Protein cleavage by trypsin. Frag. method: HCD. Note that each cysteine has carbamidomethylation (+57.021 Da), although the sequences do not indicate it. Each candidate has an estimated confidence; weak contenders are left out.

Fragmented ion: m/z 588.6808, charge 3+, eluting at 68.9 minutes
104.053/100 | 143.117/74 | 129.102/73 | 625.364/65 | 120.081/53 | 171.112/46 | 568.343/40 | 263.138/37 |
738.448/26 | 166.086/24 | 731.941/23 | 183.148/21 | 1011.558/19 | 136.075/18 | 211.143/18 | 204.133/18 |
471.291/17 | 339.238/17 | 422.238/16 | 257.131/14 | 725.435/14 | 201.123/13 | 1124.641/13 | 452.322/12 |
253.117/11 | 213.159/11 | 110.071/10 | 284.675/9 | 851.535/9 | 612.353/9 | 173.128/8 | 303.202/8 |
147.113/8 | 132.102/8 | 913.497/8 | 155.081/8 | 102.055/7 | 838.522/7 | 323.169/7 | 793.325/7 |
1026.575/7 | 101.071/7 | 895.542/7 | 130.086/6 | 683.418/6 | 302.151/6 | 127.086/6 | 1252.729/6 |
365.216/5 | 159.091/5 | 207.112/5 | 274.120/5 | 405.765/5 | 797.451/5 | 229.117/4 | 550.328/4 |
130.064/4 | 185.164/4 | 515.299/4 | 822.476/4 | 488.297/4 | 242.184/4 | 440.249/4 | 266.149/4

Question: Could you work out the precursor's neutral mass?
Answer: 1763.021 Da, which is the difference m/z − 1.00728 multiplied by 3.

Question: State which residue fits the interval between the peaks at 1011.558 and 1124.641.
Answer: The residue mass of leucine or isoleucine (L/I) is 113.084, which matches the gap of 113.083.

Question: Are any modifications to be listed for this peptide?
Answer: No, none to report.

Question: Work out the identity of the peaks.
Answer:
* 147.113 = y1
* 204.133 = y2
* 303.202 = y3
* 471.291 = y5
* 568.343 = y6
* 284.675 = y6++
* 625.364 = y7
* 738.448 = y8
* 851.535 = y9
* 1011.558 = y10
* 1124.641 = y11
* 1252.729 = y12
* 683.418 = y13++
* 731.941 = y14++
* 488.297 = y14+++
* 171.112 = b2
* 302.151 = b3
* 913.497 = b8
* 1026.575 = b9
* 129.102 = y1-H2O
* 130.086 = y1-NH3
* 143.117 = a2
* 127.086 = internal GP-CO
* 155.081 = internal GP
* 183.148 = internal PI-CO
* 211.143 = internal PI
* 242.184 = internal IK
* 266.149 = internal PPA
* 274.120 = internal IC
* 323.169 = internal GPPA
* 339.238 = internal PIK
* 365.216 = internal LGPP
* 422.238 = internal PPAVG
* 452.322 = internal PIKI
* 515.299 = internal IKIC
* 612.353 = internal PIKIC
* 725.435 = internal PIKICI
* 104.053 = Imm-M

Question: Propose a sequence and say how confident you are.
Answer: GLMPIKICILGPPAVGK - 0.99